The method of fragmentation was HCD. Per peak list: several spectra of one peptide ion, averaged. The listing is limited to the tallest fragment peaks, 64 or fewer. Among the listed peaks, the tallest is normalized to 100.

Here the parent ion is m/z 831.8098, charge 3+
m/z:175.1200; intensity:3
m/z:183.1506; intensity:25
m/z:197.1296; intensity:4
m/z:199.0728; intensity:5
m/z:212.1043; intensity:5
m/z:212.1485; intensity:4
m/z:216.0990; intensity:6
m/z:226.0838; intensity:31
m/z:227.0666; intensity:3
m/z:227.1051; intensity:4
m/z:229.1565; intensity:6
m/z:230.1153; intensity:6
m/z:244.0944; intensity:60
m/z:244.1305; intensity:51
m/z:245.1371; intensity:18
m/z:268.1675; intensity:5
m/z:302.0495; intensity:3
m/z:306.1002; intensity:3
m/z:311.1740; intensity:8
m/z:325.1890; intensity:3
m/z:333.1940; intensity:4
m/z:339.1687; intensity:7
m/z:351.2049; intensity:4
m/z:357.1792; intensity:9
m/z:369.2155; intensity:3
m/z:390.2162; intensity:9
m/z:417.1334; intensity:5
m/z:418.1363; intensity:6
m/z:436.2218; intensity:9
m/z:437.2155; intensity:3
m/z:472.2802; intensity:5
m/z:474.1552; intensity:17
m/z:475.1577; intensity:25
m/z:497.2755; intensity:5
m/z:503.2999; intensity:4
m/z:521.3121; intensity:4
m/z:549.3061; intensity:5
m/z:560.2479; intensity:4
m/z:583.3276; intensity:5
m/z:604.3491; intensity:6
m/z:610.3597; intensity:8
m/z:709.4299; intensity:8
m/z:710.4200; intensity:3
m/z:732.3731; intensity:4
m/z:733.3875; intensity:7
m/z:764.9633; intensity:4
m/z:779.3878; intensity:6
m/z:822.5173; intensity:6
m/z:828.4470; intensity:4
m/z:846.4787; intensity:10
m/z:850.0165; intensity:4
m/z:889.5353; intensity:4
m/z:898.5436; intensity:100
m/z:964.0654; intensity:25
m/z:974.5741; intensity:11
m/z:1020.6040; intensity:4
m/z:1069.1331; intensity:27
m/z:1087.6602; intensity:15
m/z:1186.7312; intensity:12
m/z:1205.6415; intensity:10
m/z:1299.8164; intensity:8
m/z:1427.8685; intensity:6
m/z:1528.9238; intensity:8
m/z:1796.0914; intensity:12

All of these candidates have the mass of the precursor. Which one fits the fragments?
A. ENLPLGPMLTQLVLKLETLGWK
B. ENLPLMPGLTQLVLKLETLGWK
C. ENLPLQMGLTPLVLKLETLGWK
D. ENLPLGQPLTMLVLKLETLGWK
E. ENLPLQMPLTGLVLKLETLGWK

ENLPLMPGLTQLVLKLETLGWK, labeled B. The number of matched b and y ions is 18 for A, 21 for B, 15 for C, 15 for D and 15 for E.

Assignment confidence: almost certain
Ions assigned:
m/z 212.1043: int. TQ-H2O
m/z 216.0990: a2
m/z 226.0838: b2-H2O
m/z 227.0666: b2-NH3
m/z 230.1153: int. TQ
m/z 244.0944: b2
m/z 245.1371: int. LM
m/z 268.1675: int. PGL
m/z 325.1890: int. NLP
m/z 333.1940: y2
m/z 339.1687: b3-H2O
m/z 357.1792: b3
m/z 369.2155: int. PGLT
m/z 390.2162: y3
m/z 436.2218: b4-H2O
m/z 472.2802: int. KLET
m/z 497.2755: int. PGLTQ
m/z 503.2999: y4
m/z 549.3061: b5-H2O
m/z 604.3491: y5
m/z 610.3597: int. PGLTQL
m/z 733.3875: y6
m/z 764.9633: y13++
m/z 846.4787: y7
m/z 850.0165: y15++
m/z 889.5353: y16-H2O++
m/z 898.5436: y16++
m/z 964.0654: y17++
m/z 974.5741: y8
m/z 1020.6040: y18++
m/z 1069.1331: y19++
m/z 1087.6602: y9
m/z 1186.7312: y10
m/z 1299.8164: y11
m/z 1427.8685: y12
m/z 1528.9238: y13
m/z 1796.0914: y16